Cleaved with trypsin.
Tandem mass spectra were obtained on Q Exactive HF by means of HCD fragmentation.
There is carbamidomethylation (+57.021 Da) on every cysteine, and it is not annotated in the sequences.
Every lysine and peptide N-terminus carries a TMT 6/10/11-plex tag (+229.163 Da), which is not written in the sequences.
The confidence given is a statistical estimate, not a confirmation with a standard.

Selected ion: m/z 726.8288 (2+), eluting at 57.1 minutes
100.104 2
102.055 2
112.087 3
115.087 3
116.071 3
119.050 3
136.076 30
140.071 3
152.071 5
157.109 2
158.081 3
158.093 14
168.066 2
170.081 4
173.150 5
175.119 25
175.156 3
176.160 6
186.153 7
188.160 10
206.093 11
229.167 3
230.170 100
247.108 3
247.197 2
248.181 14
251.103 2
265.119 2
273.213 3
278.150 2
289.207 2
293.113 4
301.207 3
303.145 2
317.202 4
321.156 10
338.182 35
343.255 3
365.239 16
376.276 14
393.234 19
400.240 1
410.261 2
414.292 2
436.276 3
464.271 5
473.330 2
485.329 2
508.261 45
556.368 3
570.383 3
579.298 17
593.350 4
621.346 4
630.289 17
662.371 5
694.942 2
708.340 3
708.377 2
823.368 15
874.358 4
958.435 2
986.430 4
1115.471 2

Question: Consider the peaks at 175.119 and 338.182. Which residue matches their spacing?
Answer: The observed gap, 163.063, agrees with the residue mass of tyrosine (Y), 163.063.

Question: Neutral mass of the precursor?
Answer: 1451.643 Da. Working: subtract the proton mass 1.00728 from the m/z, then multiply by 2.

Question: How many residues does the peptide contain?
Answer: A total of 9 residues.

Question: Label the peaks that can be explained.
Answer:
  175.119 y1
  338.182 y2
  630.289 y4
  874.358 y6
  393.234 b1
  464.271 b2
  579.298 b3
  708.340 b4
  823.368 b5
  986.430 b6
  1115.471 b7
  157.109 y1-H2O
  158.093 y1-NH3
  321.156 y2-NH3
  365.239 a1
  436.276 a2
  958.435 a6
  265.119 int YE-CO
  293.113 int YE
  102.055 imm E
  112.087 imm R-NH3
  136.076 imm Y
  230.170 tag ion

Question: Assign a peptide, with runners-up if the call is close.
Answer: YADEDYEYR
Probability correct: 0.99

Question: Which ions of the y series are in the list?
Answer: y1, y2, y4 and y6.